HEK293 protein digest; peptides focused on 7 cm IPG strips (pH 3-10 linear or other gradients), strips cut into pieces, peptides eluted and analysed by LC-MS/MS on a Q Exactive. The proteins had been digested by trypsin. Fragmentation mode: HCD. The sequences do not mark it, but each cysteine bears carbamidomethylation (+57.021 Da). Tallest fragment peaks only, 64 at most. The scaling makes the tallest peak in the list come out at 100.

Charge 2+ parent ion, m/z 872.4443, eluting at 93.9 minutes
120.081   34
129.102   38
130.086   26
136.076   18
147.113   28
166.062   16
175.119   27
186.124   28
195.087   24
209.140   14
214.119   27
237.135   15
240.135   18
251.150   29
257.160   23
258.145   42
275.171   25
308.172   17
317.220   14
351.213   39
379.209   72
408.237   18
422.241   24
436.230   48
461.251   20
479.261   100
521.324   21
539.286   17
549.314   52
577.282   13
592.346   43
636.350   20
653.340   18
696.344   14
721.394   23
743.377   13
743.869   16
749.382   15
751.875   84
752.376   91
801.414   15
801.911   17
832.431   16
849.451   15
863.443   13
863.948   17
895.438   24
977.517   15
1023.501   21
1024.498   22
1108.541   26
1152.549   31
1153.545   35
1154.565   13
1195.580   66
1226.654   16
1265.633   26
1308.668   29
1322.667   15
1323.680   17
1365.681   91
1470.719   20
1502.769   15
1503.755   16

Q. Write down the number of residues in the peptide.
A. Residues: 16.

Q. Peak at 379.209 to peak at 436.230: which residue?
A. A residue mass of 57.021, that of glycine (G), matches the observed gap of 57.021.

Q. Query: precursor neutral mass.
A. In daltons, 1742.874, from (m/z − 1.00728) × 2.

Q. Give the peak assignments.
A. 479.261 = y4; 752.376 = y13^2+ isotope; 1365.681 = y12; 751.875 = y13^2+; 379.209 = b4; 1195.580 = y10; 549.314 = b6; 436.230 = b5; 592.346 = y5; 258.145 = y2-NH3; 351.213 = a4; 129.102 = y1-H2O; 1153.545 = b11 isotope; 120.081 = immonium F; 1152.549 = b11; 1308.668 = y11; 147.113 = y1; 1265.633 = b12; 130.086 = y1-NH3; 1108.541 = y9; 275.171 = y2; 422.241 = y3; 195.087 = HG internal; 895.438 = b9; 721.394 = y6; 257.160 = y2-H2O; 1024.498 = b10 isotope; 521.324 = a6; 1023.501 = b10; 461.251 = y4-H2O; 636.350 = b7; 408.237 = a5; 801.911 = y14^2+ isotope; 863.948 = parent-NH3^2+; 308.172 = AVH internal; 1323.680 = b13 isotope; 832.431 = y7-NH3; 1322.667 = b13; 801.414 = y14^2+; 1502.769 = y13; 849.451 = y7; 237.135 = VH internal; 977.517 = y8; 749.382 = b8-H2O; 209.140 = VH-CO internal; 863.443 = parent-H2O^2+

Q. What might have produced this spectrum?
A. AAVHGLSMQQEIGFQK (99%)